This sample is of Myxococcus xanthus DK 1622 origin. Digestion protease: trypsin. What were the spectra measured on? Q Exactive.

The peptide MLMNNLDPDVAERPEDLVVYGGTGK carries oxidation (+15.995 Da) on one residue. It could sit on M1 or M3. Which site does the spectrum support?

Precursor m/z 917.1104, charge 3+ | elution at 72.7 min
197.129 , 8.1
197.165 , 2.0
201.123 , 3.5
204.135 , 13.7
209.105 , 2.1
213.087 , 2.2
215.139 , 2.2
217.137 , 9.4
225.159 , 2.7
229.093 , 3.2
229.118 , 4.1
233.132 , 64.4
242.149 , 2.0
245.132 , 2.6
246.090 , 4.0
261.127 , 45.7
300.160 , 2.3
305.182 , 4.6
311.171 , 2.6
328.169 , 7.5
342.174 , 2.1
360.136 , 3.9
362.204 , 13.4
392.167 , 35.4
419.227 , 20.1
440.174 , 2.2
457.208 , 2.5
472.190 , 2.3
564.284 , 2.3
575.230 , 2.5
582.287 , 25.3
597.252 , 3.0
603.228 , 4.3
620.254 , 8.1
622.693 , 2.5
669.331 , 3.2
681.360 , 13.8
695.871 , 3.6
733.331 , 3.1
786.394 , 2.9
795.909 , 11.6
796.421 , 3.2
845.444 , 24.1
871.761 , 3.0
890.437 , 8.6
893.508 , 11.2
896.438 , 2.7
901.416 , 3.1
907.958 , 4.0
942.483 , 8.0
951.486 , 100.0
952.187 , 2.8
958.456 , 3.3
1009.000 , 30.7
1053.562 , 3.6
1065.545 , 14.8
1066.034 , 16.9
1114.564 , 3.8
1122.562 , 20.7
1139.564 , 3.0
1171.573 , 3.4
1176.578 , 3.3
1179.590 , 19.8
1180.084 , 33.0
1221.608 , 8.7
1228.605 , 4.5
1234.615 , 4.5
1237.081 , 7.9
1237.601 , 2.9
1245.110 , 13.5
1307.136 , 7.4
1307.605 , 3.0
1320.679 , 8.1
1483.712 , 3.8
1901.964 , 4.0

Take b2 at 261.127 and y23^2 at 1245.110: this evidence fits M1 and not M3. Localized to M1: M[+15.9949]LMNNLDPDVAERPEDLVVYGGTGK.

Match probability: 95%
Peak identities:
- 197.129: b2-64
- 201.123: int. LD-28
- 204.135: y2
- 213.087: int. DP
- 217.137: int. LM-28
- 229.093: int. NN
- 229.118: int. LD
- 233.132: a2
- 245.132: int. LM
- 246.090: int. MN
- 261.127: b2
- 305.182: y3
- 328.169: b3-64
- 360.136: int. MNN
- 362.204: y4
- 392.167: b3
- 419.227: y5
- 457.208: int. NNLD
- 564.284: y6-18
- 582.287: y6
- 603.228: b5-17
- 620.254: b5
- 681.360: y7
- 695.871: y13^2
- 733.331: b6
- 795.909: y15^2
- 845.444: y16^2
- 893.508: y9
- 942.483: y18-18^2
- 951.486: y18^2
- 1009.000: y19^2
- 1065.545: y20^2
- 1122.562: y21^2
- 1179.590: y22^2
- 1180.084: y22^2 13C
- 1245.110: y23^2
- 1901.964: y18